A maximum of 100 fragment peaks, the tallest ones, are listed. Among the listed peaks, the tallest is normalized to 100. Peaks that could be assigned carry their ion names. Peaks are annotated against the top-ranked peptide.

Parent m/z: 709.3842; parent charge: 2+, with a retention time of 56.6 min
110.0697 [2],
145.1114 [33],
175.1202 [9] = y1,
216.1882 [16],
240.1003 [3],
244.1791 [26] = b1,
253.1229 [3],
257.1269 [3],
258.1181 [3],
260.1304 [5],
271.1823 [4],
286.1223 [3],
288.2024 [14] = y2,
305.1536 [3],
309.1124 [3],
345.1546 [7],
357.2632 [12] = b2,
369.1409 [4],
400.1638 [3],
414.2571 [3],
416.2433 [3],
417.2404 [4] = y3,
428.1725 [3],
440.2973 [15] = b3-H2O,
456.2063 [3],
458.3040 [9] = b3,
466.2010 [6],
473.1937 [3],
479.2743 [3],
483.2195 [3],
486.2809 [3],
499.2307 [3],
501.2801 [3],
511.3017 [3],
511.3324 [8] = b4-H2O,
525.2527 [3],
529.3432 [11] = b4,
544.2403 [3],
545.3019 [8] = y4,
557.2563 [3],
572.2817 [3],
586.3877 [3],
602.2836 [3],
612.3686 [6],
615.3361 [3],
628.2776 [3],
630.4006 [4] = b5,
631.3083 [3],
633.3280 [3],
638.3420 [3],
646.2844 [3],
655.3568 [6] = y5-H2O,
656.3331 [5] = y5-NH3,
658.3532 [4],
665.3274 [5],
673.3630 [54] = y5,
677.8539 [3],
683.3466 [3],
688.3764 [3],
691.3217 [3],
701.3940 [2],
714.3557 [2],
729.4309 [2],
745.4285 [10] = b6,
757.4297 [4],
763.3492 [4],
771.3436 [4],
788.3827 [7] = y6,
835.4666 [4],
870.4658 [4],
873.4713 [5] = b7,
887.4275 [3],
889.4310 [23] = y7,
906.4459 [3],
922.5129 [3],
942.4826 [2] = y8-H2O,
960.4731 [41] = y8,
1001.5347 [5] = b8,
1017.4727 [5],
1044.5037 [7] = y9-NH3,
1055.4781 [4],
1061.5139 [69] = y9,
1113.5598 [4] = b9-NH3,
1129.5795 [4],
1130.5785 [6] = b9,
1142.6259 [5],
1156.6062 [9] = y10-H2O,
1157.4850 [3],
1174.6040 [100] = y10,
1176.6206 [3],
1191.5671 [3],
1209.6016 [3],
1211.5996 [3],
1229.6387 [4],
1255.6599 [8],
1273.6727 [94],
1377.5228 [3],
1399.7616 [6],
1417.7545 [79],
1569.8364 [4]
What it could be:
1) (+144.10)-VLTATDQQELR - 99%
Chemical formula: C57[13C]3H104N17[15N]O21
Precursor error: -11.0 ppm
Backbone bonds with an ion: 10 of 10
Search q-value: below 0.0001
Taxon: Acidithiobacillus ferrooxidans
Order not fixed by the main ion series: none

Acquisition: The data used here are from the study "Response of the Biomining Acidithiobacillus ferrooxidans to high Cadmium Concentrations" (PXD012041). Species sampled: Acidithiobacillus ferrooxidans ATCC 53993. Recorded for this sample: strain: ATCC 53993; material: cells; itraq mix: control (114), adapted to 100 mM CdSO4 (115), 60 min shock in 75 mM CdSO4 (116). Proteins were proteolysed with trypsin. Which instrument? TripleTOF 5600.